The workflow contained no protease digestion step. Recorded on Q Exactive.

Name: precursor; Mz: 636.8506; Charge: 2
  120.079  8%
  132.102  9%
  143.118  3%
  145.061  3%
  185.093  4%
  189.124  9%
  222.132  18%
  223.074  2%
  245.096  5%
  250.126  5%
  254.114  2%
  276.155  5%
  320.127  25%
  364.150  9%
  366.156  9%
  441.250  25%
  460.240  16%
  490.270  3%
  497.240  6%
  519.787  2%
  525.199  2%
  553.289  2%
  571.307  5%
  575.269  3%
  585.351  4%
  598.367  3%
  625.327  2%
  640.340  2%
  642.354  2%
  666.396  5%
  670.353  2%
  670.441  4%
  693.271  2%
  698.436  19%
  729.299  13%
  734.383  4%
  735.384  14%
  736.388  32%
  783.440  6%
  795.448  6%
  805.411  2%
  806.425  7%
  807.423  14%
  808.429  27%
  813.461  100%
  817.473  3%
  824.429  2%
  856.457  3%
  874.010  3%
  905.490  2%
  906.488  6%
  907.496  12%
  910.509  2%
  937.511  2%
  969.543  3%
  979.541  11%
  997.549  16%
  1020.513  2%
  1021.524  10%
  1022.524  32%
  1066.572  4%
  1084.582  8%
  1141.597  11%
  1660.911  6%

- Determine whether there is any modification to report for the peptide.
  Modifications to report: none.

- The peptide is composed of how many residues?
  The peptide has 12 residues.

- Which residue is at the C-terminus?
  The residue is leucine or isoleucine (L/I).

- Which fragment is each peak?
  m/z 132.102: y1+ +L
m/z 189.124: y2+ +G
m/z 276.155: y3+ +S
m/z 460.240: y5+ +PS
m/z 575.269: y6+ +D
m/z 585.351: b5+
m/z 698.436: b6+ +I
m/z 813.461: b7+ +D
m/z 910.509: b8+ +P
m/z 997.549: b9+ +S
m/z 1084.582: b10+ +S
m/z 1141.597: b11+ +G
m/z 571.307: b11++
m/z 795.448: b7-H2O+
m/z 979.541: b9-H2O+
m/z 490.270: b9-H2O++
m/z 1066.572: b10-H2O+
m/z 670.441: a6+
m/z 145.061: internal-SG
m/z 185.093: internal-PS
m/z 666.396: internal-PRALID
m/z 120.079: Imm-F

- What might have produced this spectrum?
  #1 FPRALIDPSSGL | almost certain